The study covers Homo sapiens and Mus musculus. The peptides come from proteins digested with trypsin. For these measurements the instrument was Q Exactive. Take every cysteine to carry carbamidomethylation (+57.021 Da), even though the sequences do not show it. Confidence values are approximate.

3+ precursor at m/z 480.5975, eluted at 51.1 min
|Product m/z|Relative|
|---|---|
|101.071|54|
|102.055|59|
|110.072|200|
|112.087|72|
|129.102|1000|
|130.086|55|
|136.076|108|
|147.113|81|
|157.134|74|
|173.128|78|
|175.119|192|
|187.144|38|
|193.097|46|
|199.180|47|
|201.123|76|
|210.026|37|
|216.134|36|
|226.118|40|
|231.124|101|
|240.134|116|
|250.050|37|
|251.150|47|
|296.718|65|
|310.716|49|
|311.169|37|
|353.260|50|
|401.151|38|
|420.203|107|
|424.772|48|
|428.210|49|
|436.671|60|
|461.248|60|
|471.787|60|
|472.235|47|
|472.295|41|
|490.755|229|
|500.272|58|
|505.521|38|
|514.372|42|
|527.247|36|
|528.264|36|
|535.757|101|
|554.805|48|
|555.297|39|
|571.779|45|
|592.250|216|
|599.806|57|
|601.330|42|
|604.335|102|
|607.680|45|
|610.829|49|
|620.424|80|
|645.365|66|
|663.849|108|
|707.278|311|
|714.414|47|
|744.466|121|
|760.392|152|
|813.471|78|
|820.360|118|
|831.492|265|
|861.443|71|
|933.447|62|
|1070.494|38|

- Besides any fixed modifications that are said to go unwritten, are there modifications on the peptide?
  Yes, this peptide has deamidation on N7.

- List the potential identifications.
  IKKHLLN(deam)GDNMR
Posterior probability: 99%
Runners-up: -

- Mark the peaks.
  175.119,y1
420.203,y3
592.250,y5
707.278,y6
820.360,y7
933.447,y8
1070.494,y9
535.757,y9^2
599.806,y10^2
663.849,y11^2
620.424,b5
310.716,b5^2
424.772,b7^2
527.247,y9-NH3^2
353.260,b3-NH3
110.072,imm(H)
112.087,imm(R-NH3)